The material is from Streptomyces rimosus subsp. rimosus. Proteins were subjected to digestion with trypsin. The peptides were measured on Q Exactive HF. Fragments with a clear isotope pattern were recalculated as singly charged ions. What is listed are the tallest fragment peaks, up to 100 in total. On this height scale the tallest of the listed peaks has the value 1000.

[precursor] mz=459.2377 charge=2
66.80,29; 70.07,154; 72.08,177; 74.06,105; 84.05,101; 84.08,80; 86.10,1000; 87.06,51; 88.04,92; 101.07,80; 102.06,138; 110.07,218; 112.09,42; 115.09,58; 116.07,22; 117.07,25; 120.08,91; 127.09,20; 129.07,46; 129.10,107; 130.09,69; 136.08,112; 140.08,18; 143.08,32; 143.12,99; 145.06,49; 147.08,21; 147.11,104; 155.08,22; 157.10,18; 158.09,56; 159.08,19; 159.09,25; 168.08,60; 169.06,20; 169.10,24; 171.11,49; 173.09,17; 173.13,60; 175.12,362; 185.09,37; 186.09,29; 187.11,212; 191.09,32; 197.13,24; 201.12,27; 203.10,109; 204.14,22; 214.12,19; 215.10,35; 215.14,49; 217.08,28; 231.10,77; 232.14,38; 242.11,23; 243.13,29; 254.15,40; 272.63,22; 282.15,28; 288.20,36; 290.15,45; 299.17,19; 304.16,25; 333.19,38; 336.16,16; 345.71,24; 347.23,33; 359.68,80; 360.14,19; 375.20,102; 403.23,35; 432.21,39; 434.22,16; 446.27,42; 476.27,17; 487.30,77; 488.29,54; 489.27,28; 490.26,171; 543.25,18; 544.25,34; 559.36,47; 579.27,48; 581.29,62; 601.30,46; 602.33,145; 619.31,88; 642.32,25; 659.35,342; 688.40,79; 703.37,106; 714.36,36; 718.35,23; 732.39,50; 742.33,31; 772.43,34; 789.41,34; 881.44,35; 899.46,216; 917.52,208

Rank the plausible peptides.
QGLESLDR
Confidence: 0.99

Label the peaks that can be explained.
175.12 y1, 290.15 y2, 403.23 y3, 490.26 y4, 619.31 y5, 732.39 y6, 789.41 y7, 186.09 b2, 299.17 b3, 601.30 y5-H2O, 168.08 b2-H2O, 169.06 b2-NH3, 282.15 b3-NH3, 101.07 a1, 158.09 a2, 84.05 E-H2O immonium, 86.10 L/I immonium, 88.04 D immonium, 102.06 E immonium, 112.09 R-NH3 immonium

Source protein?
Squalene--hopene cyclase (shc1, A0ABY3YUN0), residues 317 to 324.

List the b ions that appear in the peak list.
b2 and b3.